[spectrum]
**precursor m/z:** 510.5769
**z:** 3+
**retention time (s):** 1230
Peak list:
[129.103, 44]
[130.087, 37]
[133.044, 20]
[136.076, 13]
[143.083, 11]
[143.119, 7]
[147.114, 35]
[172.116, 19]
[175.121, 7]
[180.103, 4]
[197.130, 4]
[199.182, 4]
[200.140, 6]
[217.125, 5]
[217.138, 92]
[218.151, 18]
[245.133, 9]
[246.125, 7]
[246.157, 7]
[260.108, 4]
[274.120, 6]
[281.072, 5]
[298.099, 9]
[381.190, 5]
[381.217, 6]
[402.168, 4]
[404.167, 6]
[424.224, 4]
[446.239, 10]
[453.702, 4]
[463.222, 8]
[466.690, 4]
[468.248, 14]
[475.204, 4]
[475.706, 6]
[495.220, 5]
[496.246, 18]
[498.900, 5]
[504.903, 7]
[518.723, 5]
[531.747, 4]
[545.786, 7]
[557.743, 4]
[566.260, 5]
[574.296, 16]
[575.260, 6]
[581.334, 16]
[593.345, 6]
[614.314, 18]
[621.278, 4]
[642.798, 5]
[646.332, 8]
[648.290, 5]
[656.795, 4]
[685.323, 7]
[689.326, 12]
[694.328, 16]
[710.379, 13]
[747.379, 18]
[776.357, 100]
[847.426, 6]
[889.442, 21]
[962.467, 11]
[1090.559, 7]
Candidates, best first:
* (carb)-VC(cam)HKDHEISYAK [likely]
Measured neutral mass: 1528.709 Da
What each peak is:
* 147.11 = y1
* 218.15 = y2
* 381.22 = y3
* 468.25 = y4
* 581.33 = y5
* 710.38 = y6
* 424.22 = y7^2
* 962.47 = y8
* 1090.56 = y9
* 545.79 = y9^2
* 614.31 = y10^2
* 694.33 = y11^2
* 463.22 = y11^3
* 143.08 = b1
* 475.20 = b7^2
* 531.75 = b8^2
* 575.26 = b9^2
* 656.80 = b10^2
* 129.10 = y1-H2O
* 130.09 = y1-NH3
* 200.14 = y2-H2O
* 685.32 = y11-H2O^2
* 402.17 = b6-NH3^2
* 466.69 = b7-NH3^2
* 566.26 = b9-H2O^2
* 504.90 = prec-NH3^3
* 381.19 = internal HKD
* 495.22 = internal DHEI
* 133.04 = imm. C(cam)
* 136.08 = imm. Y

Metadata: Enzymatic digestion was performed using trypsin. MS instrument: Orbitrap Exploris 480 | fragmentation: HCD.